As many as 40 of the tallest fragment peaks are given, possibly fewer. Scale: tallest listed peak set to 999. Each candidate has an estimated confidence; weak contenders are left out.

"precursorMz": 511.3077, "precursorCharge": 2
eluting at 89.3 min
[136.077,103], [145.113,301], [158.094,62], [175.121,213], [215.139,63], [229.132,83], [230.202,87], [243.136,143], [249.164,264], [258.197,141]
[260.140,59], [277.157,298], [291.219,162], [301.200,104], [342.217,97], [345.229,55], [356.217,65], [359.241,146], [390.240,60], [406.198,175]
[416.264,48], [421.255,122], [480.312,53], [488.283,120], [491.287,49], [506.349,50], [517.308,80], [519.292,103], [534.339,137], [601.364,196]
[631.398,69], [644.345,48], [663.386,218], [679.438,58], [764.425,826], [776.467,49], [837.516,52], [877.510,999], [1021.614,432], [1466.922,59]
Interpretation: [iTRAQ4plex]-IYLELAR (prob. 99%)
Elemental formula: C45[13C]3H80N11[15N]O12; Theoretical neutral mass: 1020.6090 Da; Error: -7.9 ppm; Cleavages seen: 6 of 6; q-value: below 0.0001; Precursor neutral mass: 1020.601 Da; Order taken from the database: none
Fragment ions: Imm-Y at 136.08; y1-17 at 158.09; y1 at 175.12; internal-LE-28 at 215.14; y2-17 at 229.13; a1 at 230.20; internal-LE at 243.14; b1 at 258.20; internal-YL at 277.16; y3-17 at 342.22; internal-LEL at 356.22; y3 at 359.24; internal-YLE at 406.20; b2 at 421.26; y4 at 488.28; a3 at 506.35; b3 at 534.34; y5 at 601.36; b4 at 663.39; y6 at 764.43; b5 at 776.47; parent at 1021.61

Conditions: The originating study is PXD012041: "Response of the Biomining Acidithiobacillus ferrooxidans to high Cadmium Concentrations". Organism(s): Acidithiobacillus ferrooxidans ATCC 53993. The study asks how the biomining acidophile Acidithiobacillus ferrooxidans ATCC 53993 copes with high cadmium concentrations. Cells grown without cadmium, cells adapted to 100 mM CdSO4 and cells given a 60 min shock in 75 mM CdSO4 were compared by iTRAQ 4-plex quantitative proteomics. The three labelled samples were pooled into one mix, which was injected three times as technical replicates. Experimental condition: strain: ATCC 53993; material: cells; itraq mix: control (114), adapted to 100 mM CdSO4 (115), 60 min shock in 75 mM CdSO4 (116). Peptides were produced with trypsin as the protease. MS used: TripleTOF 5600.